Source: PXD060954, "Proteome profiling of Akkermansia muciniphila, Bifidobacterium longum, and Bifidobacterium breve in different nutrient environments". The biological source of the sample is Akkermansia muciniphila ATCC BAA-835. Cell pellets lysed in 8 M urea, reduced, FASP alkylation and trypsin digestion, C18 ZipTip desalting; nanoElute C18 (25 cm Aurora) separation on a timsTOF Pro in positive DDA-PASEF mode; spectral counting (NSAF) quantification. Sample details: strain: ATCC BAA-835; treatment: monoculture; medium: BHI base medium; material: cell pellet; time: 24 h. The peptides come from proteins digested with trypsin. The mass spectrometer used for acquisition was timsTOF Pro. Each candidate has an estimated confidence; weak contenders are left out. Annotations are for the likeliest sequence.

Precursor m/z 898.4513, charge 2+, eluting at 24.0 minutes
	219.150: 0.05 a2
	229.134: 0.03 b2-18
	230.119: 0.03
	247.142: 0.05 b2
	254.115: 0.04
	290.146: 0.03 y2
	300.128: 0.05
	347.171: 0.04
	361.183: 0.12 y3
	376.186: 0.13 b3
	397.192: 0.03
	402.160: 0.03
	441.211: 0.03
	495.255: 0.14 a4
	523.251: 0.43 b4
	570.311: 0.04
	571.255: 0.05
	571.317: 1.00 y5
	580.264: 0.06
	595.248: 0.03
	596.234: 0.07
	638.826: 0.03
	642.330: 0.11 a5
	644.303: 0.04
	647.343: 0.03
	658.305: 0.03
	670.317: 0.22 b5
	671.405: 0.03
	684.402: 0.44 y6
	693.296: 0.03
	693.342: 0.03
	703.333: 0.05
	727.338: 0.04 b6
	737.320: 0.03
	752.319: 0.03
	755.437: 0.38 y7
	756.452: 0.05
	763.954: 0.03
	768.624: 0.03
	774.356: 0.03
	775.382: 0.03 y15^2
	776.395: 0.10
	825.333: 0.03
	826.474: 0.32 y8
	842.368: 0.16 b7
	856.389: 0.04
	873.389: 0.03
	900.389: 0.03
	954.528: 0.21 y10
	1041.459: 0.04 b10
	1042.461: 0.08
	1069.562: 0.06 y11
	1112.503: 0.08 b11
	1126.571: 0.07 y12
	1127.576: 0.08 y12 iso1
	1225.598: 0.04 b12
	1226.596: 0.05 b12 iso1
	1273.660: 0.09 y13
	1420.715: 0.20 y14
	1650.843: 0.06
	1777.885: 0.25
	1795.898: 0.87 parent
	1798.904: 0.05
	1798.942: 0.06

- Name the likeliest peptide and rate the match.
  FVEFFGDGAAALPLADR
Match probability: 0.99
Runners-up: none in contention

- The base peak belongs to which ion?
  The annotation at m/z 571.317 is y5, which stands for the last 5 residues (PLADR), charge 1+.

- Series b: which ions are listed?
  b2, b3, b4, b5, b6, b7, b10, b11 and b12.